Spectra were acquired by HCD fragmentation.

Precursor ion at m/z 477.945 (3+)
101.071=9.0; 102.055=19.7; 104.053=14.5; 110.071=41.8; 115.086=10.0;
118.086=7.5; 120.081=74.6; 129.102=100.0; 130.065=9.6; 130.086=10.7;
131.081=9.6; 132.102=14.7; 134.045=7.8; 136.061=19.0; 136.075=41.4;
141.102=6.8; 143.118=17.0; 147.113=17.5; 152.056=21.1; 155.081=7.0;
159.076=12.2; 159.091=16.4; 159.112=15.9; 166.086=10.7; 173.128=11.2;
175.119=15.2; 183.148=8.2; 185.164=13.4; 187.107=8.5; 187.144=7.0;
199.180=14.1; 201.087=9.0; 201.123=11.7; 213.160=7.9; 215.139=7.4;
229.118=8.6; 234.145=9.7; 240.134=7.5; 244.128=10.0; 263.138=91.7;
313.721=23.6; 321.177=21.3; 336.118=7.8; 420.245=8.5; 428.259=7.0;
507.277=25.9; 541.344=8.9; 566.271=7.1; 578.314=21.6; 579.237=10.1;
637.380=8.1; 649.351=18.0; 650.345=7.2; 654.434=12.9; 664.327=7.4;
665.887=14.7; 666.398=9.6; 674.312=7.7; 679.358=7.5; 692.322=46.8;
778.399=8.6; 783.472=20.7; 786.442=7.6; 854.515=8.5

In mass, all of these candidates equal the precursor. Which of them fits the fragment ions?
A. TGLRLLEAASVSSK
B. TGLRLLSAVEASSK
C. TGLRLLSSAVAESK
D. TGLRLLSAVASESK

A
Number of matched b and y ions: 16 for A, 10 for B, 9 for C and 9 for D.

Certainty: firm
Annotated peaks:
- 102.055: imm E
- 129.102: y1-H2O
- 130.086: y1-NH3
- 131.081: a2
- 147.113: y1
- 159.076: b2
- 234.145: y2
- 321.177: y3
- 420.245: y4
- 428.259: b4
- 507.277: y5
- 541.344: b5
- 578.314: y6
- 637.380: y12(2+)
- 649.351: y7
- 654.434: b6
- 665.887: y13(2+)
- 778.399: y8
- 783.472: b7
- 854.515: b8